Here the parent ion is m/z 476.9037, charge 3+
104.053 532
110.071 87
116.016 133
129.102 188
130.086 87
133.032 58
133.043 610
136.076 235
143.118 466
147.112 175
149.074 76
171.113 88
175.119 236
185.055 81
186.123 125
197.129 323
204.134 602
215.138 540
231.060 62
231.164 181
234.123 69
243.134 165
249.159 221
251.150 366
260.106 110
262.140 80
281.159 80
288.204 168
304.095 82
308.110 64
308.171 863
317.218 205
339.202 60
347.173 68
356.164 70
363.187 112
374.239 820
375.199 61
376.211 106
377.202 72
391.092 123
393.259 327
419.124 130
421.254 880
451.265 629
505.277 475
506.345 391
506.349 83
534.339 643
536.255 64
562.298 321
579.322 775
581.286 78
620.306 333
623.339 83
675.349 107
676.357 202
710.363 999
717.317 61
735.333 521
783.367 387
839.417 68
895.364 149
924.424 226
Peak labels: 104.053 imm. M, 110.071 imm. H, 129.102 y1-H2O, 130.086 y1-NH3, 133.043 imm. C(cam), 143.118 int(GI-CO), 147.112 y1, 171.113 int(GI), 186.123 y2-H2O, 204.134 y2, 231.060 int(DD), 251.150 b2, 304.095 int(DMG), 308.171 b3, 317.218 y3, 374.239 y4, 391.092 int(C[Carbamidomethyl]DD), 393.259 a4, 419.124 int(DDMG), 421.254 b4, 505.277 y5, 506.345 a5, 534.339 b5, 620.306 y6, 676.357 b6-H2O, 717.317 y7-H2O, 735.333 y7, 895.364 y8, 924.424 b8
Rank 1: LHGILC[Carbamidomethyl]DDMGLGK
Estimated probability: 99%
Mods: carbamidomethylation on C6
Calculated mass: 1427.6901 Da
Mass error: -0.6 ppm
Intensity explained: 59%
Bonds covered: 11 of 12

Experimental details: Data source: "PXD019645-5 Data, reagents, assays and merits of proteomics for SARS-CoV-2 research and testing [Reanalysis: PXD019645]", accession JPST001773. Protease used: trypsin. The mass spectrometer was Orbitrap Fusion Lumos.